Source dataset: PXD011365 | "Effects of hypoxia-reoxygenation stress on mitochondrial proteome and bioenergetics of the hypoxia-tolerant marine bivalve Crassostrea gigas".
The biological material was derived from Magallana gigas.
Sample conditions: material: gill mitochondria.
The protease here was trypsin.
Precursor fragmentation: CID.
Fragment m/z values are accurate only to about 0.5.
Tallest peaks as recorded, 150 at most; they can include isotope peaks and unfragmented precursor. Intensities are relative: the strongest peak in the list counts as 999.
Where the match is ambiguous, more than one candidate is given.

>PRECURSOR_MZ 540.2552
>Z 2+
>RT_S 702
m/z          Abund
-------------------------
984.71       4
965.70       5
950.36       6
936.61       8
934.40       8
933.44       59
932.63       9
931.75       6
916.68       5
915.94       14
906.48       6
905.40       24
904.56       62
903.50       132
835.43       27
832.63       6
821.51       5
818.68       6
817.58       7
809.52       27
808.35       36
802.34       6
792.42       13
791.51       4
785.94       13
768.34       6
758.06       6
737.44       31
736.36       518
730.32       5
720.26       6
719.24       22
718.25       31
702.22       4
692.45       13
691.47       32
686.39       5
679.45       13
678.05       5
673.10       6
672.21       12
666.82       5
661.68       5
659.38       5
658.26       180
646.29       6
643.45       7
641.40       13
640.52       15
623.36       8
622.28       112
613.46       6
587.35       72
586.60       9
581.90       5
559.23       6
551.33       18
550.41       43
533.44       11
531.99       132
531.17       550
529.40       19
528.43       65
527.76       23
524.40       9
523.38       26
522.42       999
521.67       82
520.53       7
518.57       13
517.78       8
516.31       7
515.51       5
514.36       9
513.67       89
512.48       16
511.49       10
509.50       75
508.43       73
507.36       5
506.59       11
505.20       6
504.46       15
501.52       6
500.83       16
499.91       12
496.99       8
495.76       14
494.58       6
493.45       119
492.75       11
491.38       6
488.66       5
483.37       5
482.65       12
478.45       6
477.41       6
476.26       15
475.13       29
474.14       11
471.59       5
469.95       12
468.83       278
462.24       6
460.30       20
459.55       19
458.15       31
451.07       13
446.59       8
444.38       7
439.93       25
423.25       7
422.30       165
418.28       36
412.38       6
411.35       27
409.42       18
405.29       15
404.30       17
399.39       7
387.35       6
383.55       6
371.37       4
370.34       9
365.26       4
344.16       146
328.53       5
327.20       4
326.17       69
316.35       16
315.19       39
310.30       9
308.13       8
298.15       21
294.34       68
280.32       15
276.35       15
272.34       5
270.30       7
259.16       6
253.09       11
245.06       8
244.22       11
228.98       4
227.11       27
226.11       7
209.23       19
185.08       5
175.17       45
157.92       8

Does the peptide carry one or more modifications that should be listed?
Yes, the peptide is modified: acetylation on the N-terminus and oxidation on M8.

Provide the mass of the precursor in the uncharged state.
A neutral mass of 1078.496 Da follows from (m/z − 1.00728) × 2.

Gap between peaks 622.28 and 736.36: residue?
Gap 114.08: asparagine (N), residue mass 114.04.

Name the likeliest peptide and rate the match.
[+42.0106]-TTVNEAQM[+15.9949]K
Reliability: 99%
Competing matches: none

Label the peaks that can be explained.
294.34 -> y2; 422.30 -> y3; 493.45 -> y4; 622.28 -> y5; 736.36 -> y6; 835.43 -> y7; 418.28 -> y7(2+); 468.83 -> y8(2+); 344.16 -> b3; 458.15 -> b4; 587.35 -> b5; 658.26 -> b6; 933.44 -> b8; 718.25 -> y6-H2O; 227.11 -> b2-H2O; 326.17 -> b3-H2O; 531.17 -> p-H2O(2+); 423.25 -> y3 M+1; 494.58 -> y4 M+1; 623.36 -> y5 M+1; 659.38 -> b6 M+1; 737.44 -> y6 M+1; 934.40 -> b8 M+1

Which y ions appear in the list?
y2, y3, y4, y5, y6, y7 and y8.

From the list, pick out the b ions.
b3, b4, b5, b6 and b8.